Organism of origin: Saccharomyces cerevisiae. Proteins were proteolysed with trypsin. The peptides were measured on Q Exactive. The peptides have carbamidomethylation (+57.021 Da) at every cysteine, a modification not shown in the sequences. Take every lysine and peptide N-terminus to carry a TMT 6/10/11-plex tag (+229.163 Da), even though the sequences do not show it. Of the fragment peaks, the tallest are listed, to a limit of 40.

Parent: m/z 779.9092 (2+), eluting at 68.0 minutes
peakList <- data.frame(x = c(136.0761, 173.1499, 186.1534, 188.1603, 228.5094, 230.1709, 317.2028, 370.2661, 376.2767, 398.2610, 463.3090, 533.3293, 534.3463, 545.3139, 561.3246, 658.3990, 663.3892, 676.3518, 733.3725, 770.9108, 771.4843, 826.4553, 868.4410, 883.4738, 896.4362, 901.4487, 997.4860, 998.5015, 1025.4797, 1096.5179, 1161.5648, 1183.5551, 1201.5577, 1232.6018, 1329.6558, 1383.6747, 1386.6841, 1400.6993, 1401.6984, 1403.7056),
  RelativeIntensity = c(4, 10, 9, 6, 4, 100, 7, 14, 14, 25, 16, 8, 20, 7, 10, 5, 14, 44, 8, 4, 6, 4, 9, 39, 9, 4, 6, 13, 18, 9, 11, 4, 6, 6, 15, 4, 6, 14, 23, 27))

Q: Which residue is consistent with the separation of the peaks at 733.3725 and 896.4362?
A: Delta = 163.0637; match: tyrosine (Y) (residue mass 163.0633).

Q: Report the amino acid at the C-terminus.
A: It is lysine (K).

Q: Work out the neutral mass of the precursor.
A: 1557.804 Da, which is the difference m/z − 1.00728 multiplied by 2.

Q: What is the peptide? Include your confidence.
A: PAYDGYEASK
ID confidence: 99%
Lower-ranked matches: none found

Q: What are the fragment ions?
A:
mz,ion
136.0761,imm Y
230.1709,cleaved tag
370.2661,a2
376.2767,y1
398.2610,b2
463.3090,y2
533.3293,a3
534.3463,y3
561.3246,b3
663.3892,y4
676.3518,b4
733.3725,b5
770.9108,p-H2O++
826.4553,y5
868.4410,a6
883.4738,y6
896.4362,b6
997.4860,a7
998.5015,y7
1025.4797,b7
1096.5179,b8
1161.5648,y8
1183.5551,b9
1232.6018,y9

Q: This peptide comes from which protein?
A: Sphingolipid long chain base-responsive protein PIL1 (PIL1, P53252), residues 239 to 248.

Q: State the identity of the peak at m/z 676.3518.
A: That peak, m/z 676.3518, is b4: the first 4 residues (PAYD), charge 1+.

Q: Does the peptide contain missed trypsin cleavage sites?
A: Zero missed sites.